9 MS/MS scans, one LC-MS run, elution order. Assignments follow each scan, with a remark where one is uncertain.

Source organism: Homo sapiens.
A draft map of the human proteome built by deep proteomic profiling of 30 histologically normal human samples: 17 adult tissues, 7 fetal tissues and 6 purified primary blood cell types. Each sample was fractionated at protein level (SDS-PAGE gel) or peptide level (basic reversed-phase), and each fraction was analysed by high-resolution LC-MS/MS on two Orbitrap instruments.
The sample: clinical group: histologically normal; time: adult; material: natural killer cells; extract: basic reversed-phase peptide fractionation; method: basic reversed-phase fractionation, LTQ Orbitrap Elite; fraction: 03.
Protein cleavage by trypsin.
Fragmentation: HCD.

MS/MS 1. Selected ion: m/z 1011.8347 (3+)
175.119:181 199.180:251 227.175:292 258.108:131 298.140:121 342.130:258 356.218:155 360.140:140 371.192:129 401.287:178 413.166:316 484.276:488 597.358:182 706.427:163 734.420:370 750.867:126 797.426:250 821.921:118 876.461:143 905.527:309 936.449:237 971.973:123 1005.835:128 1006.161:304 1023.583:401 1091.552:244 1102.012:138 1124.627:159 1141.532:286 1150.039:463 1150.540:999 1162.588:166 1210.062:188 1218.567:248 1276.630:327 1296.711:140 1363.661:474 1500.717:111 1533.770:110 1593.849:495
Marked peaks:
mz,ion
175.119,y1 +R
401.287,y3 +II
876.461,y7
1091.552,y9 +SQ
1162.588,y10 +A
1276.630,y11 +N
1363.661,y12 +S
1500.717,y13 +H
750.867,y13^2
1150.039,y20^2
1218.567,y21^2 +H
227.175,b2 +LI
356.218,b3 +E
484.276,b4 +Q
597.358,b5 +I
734.420,b6 +H
1141.532,y20-17^2
1210.062,y21-17^2
199.180,a2
706.427,a6
258.108,int. EQ
371.192,int. IEQ
1150.540,y20^2 iso1
Candidate: LIEQIHPSKDENQHSNASQSLC(cam)DIIR at M+1 (prob. 0.50); else LIEQIHPSKDEN(deam)QHSNASQSLC(cam)DIIR (prob. 0.25); else LIEQIHPSKDENQ(deam)HSNASQSLC(cam)DIIR (prob. 0.15)
Protein match: Serine/threonine-protein phosphatase 6 regulatory subunit 1 (PPP6R1, Q9UPN7)
Organism: Homo sapiens
Measured neutral mass: 3032.482 Da (M+1 peak)

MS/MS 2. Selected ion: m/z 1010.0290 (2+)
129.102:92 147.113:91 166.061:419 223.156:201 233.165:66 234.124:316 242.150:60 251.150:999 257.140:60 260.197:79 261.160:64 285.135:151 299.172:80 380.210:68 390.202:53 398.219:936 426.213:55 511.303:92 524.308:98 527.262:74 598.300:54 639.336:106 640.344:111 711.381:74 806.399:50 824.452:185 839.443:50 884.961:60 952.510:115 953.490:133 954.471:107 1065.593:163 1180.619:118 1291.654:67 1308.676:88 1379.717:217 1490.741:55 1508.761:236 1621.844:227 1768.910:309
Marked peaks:
mz,ion
147.113,y1 +K
260.197,y2 +L
524.308,y4 +TY
639.336,y5 +D
824.452,y7 +GK
952.510,y8 +Q
1065.593,y9 +L
1180.619,y10 +D
1308.676,y11 +Q
1379.717,y12 +A
1508.761,y13 +E
1621.844,y14 +I
1768.910,y15 +F
884.961,y15^2
953.490,y16^2 +H
251.150,b2 +IH
398.219,b3 +F
511.303,b4 +I
640.344,b5 +E
711.381,b6 +A
839.443,b7 +Q
954.471,b8 +D
129.102,y1-18
1291.654,y11-17
1490.741,y13-18
380.210,b3-18
223.156,a2
233.165,int. FI-28
242.150,int. LQ
257.140,int. HF-28
261.160,int. FI
285.135,int. HF
299.172,int. LQG
390.202,int. FIE
527.262,int. HFIE
Candidate: IHFIEAQDLQGKDTYLK (prob. 0.99)
Mods: none
Formula: C92H143N23O28
Protein match: Extended synaptotagmin-2 (ESYT2, A0FGR8)
Organism: Homo sapiens
Measured neutral mass: 2018.043 Da

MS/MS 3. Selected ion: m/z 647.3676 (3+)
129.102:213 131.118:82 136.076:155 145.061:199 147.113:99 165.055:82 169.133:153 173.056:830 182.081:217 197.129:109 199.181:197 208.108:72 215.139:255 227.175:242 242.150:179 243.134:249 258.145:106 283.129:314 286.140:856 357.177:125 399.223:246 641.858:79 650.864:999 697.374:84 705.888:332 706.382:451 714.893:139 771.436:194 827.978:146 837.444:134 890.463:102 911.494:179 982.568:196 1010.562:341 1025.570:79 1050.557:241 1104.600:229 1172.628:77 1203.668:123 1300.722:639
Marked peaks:
mz,ion
147.113,y1 +K
890.463,y7
1104.600,y9 +TI
1203.668,y10 +V
1300.722,y11 +P
650.864,y11^2
714.893,y12^2 +Q
771.436,y13^2 +L
827.978,y14^2 +L
173.056,b1 +(carb)-E
286.140,b2 +L
399.223,b3 +L
129.102,y1-18
641.858,y11-18^2
705.888,y12-18^2
706.382,y12-17^2
145.061,a1
258.145,a2
169.133,int. PV-28
197.129,int. PV
199.181,int. LL-28
215.139,int. TI
227.175,int. LL
242.150,int. LQ
Candidate: (carb)-ELLLQPVTISRNEKEK (prob. 0.99)
Mods: carbamylation on the N-terminus
Formula: C84H146N24O28
Protein match: Actin-related protein 2/3 complex subunit 4 (ARPC4, P59998)
Organism: Homo sapiens
Measured neutral mass: 1939.081 Da

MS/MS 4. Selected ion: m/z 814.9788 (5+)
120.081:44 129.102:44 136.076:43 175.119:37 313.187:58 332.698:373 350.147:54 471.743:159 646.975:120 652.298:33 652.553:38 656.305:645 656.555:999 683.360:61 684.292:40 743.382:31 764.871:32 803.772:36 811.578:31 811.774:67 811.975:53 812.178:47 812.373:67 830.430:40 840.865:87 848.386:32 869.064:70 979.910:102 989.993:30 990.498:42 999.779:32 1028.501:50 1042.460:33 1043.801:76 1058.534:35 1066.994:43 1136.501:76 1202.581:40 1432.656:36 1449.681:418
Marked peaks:
mz,ion
175.119,y1 +R
332.698,y5^2
471.743,y7^2 +YD
646.975,y16^3
683.360,b7
830.430,b8 +F
1058.534,b10 +VE
1449.681,b13 +FED
1066.994,b19^2
1043.801,b28^3
1136.501,b30^3 +YD
1432.656,b13-17
764.871,b14-18^2
811.578,prec-17^5
684.292,int. PRDAED
120.081,imm. F
136.076,imm. Y
811.774,prec-17^5 iso1
811.975,prec-17^5 iso2
812.178,prec-17^5 iso3
Candidate: RGGPPFAFVEFEDPRDAEDAVYGRDGYDYDGYRLR (prob. 0.60)
Measured neutral mass: 4069.858 Da

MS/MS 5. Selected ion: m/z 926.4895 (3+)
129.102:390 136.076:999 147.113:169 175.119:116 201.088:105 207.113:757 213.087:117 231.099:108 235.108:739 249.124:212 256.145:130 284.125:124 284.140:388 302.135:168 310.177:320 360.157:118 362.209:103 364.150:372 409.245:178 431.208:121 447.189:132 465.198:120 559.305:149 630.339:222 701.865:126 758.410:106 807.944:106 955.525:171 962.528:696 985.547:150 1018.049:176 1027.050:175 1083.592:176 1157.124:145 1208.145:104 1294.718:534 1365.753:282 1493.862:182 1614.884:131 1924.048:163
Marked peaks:
mz,ion
147.113,y1 +K
310.177,y2 +Y
409.245,y3 +V
955.525,y8
1294.718,y11 +PNK
1365.753,y12 +A
1493.862,y13 +K
1924.048,y16 +PWF
962.528,y16^2
1027.050,y17^2 +E
1083.592,y18^2 +L
1157.124,y19^2 +F
235.108,b2 +YA
364.150,b3 +E
465.198,b4 +T
129.102,y1-18
1018.049,y17-18^2
447.189,b4-18
207.113,a2
201.088,int. AE
213.087,int. ET-18
231.099,int. ET
249.124,int. TF
256.145,int. PW-28
284.125,int. AET-18
284.140,int. PW
302.135,int. AET
362.209,int. TFL
431.208,int. PWF
559.305,int. PWFK
630.339,int. PWFKA
136.076,imm. Y
Candidate: YAETFLEPWFKAPNKGTFQIVYK (prob. 0.90)
Mods: none
Formula: C136H193N29O34
Protein match: THUMP domain-containing protein 1 (THUMPD1, Q9NXG2)
Organism: Homo sapiens
Measured neutral mass: 2776.447 Da

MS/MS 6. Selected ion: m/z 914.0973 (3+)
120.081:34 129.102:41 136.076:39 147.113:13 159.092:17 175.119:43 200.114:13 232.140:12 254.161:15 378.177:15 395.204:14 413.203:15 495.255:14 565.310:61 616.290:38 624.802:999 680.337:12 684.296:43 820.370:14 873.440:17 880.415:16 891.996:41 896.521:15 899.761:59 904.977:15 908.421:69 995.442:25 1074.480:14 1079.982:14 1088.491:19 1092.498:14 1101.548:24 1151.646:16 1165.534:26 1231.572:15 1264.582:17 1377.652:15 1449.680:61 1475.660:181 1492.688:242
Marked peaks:
mz,ion
175.119,y1 +R
232.140,y2 +G
395.204,y3 +Y
565.310,y5 +AV
680.337,y6 +D
880.415,y8 +AE
995.442,y9 +D
820.370,y14^2
1165.534,y20^2
200.114,b1 +(carb)-R
873.440,b8
1101.548,b10 +VE
1377.652,b12 +FE
1492.688,b13 +D
1088.491,b19^2
378.177,y3-17
1475.660,b13-17
1079.982,b19-17^2
908.421,prec-17^3
254.161,int. PR
684.296,int. PRDAED
120.081,imm. F
136.076,imm. Y
Candidate: (carb)-RGGPPFAFVEFEDPRDAEDAVYGR (prob. 0.95)
Mods: carbamylation on the N-terminus
Formula: C122H174N34O39
Protein match: Serine/arginine-rich splicing factor 1 (SRSF1, Q07955)
Organism: Homo sapiens
Measured neutral mass: 2739.270 Da

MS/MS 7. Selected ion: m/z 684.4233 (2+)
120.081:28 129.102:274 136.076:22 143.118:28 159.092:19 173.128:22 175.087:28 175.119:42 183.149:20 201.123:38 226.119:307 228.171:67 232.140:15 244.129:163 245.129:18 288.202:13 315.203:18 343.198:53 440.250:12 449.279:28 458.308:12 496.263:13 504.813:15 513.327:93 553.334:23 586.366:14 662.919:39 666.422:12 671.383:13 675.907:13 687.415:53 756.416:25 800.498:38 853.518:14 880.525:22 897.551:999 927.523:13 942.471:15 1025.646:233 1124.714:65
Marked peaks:
mz,ion
175.119,y1 +R
232.140,y2 +G
458.308,y4 +LL
586.366,y5 +Q
687.415,y6 +T
800.498,y7 +I
897.551,y8 +P
449.279,y8^2
1025.646,y9 +K
513.327,y9^2
1124.714,y10 +V
244.129,b2 +(carb)-SL
343.198,b3 +V
880.525,y8-17
504.813,y9-17^2
226.119,b2-18
315.203,a3
675.907,prec-17^2
228.171,int. VK
440.250,int. PITQ
553.334,int. PITQL
666.422,int. PITQLL
Candidate: (carb)-SLVKPITQLLGR (prob. 0.99)
Mods: carbamylation on the N-terminus
Formula: C61H110N18O17
Protein match: Integrin alpha-M (ITGAM, P11215)
Organism: Homo sapiens
Measured neutral mass: 1366.832 Da

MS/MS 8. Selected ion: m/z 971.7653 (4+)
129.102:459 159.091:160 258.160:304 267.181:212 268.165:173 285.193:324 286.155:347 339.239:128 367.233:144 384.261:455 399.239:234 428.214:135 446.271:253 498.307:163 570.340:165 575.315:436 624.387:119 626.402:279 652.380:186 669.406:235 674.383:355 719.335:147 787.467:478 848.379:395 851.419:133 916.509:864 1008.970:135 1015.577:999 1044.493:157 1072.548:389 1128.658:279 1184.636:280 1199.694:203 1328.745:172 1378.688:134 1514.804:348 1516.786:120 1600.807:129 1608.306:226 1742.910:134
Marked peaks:
mz,ion
446.271,y4
575.315,y5 +E
674.383,y6 +V
787.467,y7 +L
916.509,y8 +E
1015.577,y9 +V
1128.658,y10 +I
1199.694,y11 +A
1328.745,y12 +E
1514.804,y14 +GE
1742.910,y16 +EV
1184.636,y22^2
1608.306,y30^2
1072.548,y30^3
285.193,b2 +(carb)-KL
384.261,b3 +V
570.340,b4 +W
669.406,b5 +V
1516.786,b13
1378.688,b25^2
129.102,y1-18
267.181,b2-18
268.165,b2-17
367.233,b3-17
652.380,b5-17
258.160,int. VW-28
286.155,int. VW
399.239,int. LVW
428.214,int. PSDK
498.307,int. LVWV
159.091,imm. W
Candidate: (carb)-KLVWVPSDKSGFEPASLKEEVGEEAIVELVENGKK (prob. 0.90)
Mods: carbamylation on the N-terminus
Formula: C174H279N43O57
Protein match: Myosin-9 (MYH9, P35579)
Organism: Homo sapiens
Measured neutral mass: 3883.032 Da

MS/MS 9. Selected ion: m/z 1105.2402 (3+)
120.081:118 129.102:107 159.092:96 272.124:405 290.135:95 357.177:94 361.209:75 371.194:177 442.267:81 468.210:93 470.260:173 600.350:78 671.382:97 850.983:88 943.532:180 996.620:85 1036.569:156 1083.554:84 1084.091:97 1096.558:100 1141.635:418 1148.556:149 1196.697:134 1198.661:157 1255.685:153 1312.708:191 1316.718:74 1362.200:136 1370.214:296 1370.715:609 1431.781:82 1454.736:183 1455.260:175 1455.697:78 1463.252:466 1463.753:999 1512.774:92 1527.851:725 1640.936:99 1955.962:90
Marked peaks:
mz,ion
600.350,y6
671.382,y7 +A
996.620,y10 +VLL
943.532,y18^2
1036.569,y19^2 +W
1141.635,y21^2 +PI
1198.661,y22^2 +N
1255.685,y23^2 +N
1312.708,y24^2 +N
1370.214,y25^2 +D
1463.252,y26^2 +W
1512.774,y27^2 +V
290.135,b3 +TST
1084.091,y20-18^2
1454.736,y26-17^2
272.124,b3-18
371.194,b4-18
120.081,imm. F
159.092,imm. W
1370.715,y25^2 iso1
1463.753,y26^2 iso1
Candidate: TSTVWDNNNPIWSVRLDFGDVLLATGGPLR (prob. 0.90)
Mods: none
Formula: C149H229N41O45
Protein match: Perforin-1 (PRF1, P14222)
Organism: Homo sapiens
Measured neutral mass: 3312.699 Da